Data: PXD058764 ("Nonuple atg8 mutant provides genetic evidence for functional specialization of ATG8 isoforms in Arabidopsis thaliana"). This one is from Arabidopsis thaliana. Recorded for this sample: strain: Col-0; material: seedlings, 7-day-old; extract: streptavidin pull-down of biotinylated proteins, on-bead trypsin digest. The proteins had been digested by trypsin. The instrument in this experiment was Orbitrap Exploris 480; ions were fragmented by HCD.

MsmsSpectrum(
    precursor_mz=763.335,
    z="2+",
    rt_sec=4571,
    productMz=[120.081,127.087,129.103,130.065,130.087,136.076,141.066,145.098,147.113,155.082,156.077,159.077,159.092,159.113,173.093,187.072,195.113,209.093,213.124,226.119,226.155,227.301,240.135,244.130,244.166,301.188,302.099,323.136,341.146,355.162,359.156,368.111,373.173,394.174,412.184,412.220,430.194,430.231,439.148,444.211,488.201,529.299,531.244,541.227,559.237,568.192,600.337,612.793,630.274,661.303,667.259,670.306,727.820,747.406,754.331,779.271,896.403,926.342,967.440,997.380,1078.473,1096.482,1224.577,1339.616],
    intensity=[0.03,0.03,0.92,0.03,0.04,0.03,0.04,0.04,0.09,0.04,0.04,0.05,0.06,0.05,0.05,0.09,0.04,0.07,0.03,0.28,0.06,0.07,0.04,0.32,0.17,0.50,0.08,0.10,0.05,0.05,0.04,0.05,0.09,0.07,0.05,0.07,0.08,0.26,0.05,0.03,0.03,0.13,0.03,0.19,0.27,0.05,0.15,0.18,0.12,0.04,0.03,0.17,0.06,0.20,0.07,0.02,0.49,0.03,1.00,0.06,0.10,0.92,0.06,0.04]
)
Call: ADDKEAC[Methylthio]FAVEGPK (prob. 99%)
Modified residues: methylthio (MMTS) blocking on C7
Molecular formula: C64H100N16O23S2
Calculated monoisotopic mass: 1524.6589 Da
Cleavages seen: 13 of 13
Protein match: Albumin (ALB, P02769)
Residues: 584-597
Protein's organism: Bos taurus
Measured neutral mass: 1524.655 Da
Specificity: one end was not made by the enzyme
Annotated peaks: {"y9": 967.440, "y1-H2O": 129.103, "y10": 1096.482, "y3": 301.188, "y8": 896.403, "DK internal": 244.130, "b5": 559.237, "y4": 430.231, "y7": 747.406, "b5-H2O": 541.227, "y11(2+)": 612.793, "y2": 244.166, "y12(2+)": 670.306, "y6": 600.337, "y5": 529.299, "b6": 630.274, "y10-H2O": 1078.473, "b2": 187.072, "y1": 147.113, "DKE internal": 373.173, "b3": 302.099, "b4": 430.194, "prec-H2O(2+)": 754.331, "y4-H2O": 412.220, "y13(2+)": 727.820, "y11": 1224.577, "y2-H2O": 226.155, "b9": 997.380, "b4-H2O": 412.184, "DKE-H2O internal": 355.162, "AC[Methylthio]FA internal": 439.148, "a2": 159.077, "AC[Methylthio]F internal": 368.111, "y12": 1339.616, "y12-H2O(2+)": 661.303, "y1-NH3": 130.087, "DDK internal": 359.156, "GP internal": 155.082, "imm(F)": 120.081, "a5": 531.244, "DKEA internal": 444.211, "b8": 926.342, "DDKE internal": 488.201, "GP-CO internal": 127.087, "b7": 779.271}